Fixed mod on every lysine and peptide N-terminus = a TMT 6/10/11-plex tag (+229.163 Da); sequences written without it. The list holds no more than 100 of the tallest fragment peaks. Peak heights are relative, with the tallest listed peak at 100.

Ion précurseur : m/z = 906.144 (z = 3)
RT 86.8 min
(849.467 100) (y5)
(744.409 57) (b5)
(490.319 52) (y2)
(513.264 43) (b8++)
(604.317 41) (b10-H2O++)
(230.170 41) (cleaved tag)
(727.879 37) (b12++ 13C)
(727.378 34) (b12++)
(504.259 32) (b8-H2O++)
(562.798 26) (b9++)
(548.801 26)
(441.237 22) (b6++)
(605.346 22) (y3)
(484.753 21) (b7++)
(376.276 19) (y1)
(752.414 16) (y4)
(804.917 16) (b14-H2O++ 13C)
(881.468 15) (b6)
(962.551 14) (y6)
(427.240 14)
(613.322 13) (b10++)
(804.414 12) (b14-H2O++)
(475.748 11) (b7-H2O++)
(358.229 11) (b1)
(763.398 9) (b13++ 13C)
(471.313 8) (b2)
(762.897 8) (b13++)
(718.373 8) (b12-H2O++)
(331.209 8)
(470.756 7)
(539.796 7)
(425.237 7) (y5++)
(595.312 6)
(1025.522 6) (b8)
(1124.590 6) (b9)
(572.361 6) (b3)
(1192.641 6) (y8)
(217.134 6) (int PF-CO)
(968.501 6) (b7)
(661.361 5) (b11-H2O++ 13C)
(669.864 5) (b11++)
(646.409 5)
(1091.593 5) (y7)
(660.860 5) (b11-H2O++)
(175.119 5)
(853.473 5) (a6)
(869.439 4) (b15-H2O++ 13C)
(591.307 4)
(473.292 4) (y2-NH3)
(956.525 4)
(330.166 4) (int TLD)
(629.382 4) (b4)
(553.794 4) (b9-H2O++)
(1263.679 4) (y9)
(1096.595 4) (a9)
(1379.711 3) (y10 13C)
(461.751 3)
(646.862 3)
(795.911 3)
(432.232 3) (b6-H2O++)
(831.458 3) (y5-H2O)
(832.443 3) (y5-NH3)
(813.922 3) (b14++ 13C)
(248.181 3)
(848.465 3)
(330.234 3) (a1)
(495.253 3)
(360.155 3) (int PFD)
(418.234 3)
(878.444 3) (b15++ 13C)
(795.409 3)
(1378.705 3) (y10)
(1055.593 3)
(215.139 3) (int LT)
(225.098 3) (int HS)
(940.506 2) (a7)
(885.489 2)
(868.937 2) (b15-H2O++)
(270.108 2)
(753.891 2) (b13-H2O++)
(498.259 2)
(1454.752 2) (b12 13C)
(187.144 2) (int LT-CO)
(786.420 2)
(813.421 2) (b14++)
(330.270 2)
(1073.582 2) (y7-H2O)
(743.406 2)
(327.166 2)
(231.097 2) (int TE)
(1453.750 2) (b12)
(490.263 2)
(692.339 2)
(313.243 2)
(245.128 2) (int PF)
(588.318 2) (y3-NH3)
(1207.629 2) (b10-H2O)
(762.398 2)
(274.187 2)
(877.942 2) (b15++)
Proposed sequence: QLTGDHSGVTLDATELPFDNK - 0.99
Elemental formula: C113[13C]8H192N28[15N]2O40; Calculated mass: 2715.4121 Da; Intensity explained: 86%; Backbone bonds with an ion: 20 of 20; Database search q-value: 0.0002; Measured neutral mass: 2715.410 Da; Order taken from the database: none

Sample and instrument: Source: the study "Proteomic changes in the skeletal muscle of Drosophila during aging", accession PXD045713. In terms of species, the sample is from Drosophila melanogaster. Recorded for this sample: run type: fraction series; strain: w1118; material: thorax (skeletal muscle), male; mixed conditions: age 1 week and 8 weeks; fraction: 13. enzyme=trypsin. These are HCD spectra acquired on Orbitrap Fusion.